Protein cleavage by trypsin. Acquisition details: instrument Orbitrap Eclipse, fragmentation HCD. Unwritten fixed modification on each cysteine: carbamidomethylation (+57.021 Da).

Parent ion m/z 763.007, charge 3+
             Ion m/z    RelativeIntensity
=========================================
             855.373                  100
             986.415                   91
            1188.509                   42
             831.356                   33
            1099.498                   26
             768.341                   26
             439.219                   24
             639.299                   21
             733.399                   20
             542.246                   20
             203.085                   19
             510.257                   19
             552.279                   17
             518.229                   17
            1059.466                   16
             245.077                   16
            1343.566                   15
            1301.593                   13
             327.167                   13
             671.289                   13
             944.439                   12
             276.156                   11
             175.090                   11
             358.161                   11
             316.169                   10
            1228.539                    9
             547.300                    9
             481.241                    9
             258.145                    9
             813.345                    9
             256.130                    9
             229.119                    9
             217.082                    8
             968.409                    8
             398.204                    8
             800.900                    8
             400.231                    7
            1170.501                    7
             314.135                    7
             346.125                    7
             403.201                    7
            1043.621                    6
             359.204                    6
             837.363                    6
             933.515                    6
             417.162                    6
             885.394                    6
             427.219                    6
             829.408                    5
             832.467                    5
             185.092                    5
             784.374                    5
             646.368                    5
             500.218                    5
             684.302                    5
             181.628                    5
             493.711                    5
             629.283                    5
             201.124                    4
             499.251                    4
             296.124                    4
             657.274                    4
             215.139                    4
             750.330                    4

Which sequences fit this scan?
MALSDPSELDELMSEEAYEK - secure

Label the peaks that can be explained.
m/z 855.373: y7
m/z 986.415: y8
m/z 1188.509: b11
m/z 831.356: b8
m/z 1099.498: y9
m/z 768.341: y6
m/z 439.219: y3
m/z 639.299: y5
m/z 542.246: int(PSELD)
m/z 203.085: b2
m/z 510.257: y4
m/z 518.229: b5
m/z 1059.466: b10
m/z 245.077: int(DE)
m/z 1343.566: y11
m/z 1301.593: b12
m/z 671.289: int(PSELDE)
m/z 944.439: b9
m/z 276.156: y2
m/z 175.090: a2
m/z 358.161: int(ELD)
m/z 316.169: b3
m/z 1228.539: y10
m/z 258.145: y2-H2O
m/z 813.345: b8-H2O
m/z 229.119: int(LD)
m/z 217.082: int(SE)
m/z 968.409: y8-H2O
m/z 1170.501: b11-H2O
m/z 314.135: int(PSE)
m/z 346.125: int(SEE)
m/z 403.201: b4
m/z 837.363: y7-H2O
m/z 417.162: int(SEEA)
m/z 885.394: y15++
m/z 427.219: int(PSEL)
m/z 185.092: int(PS)
m/z 500.218: b5-H2O
m/z 684.302: b7-H2O
m/z 493.711: y8++
m/z 201.124: int(LS)
m/z 296.124: int(PSE-H2O)
m/z 750.330: y6-H2O

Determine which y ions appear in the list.
y2, y3, y4, y5, y6, y7, y8, y9, y10, y11 and y15.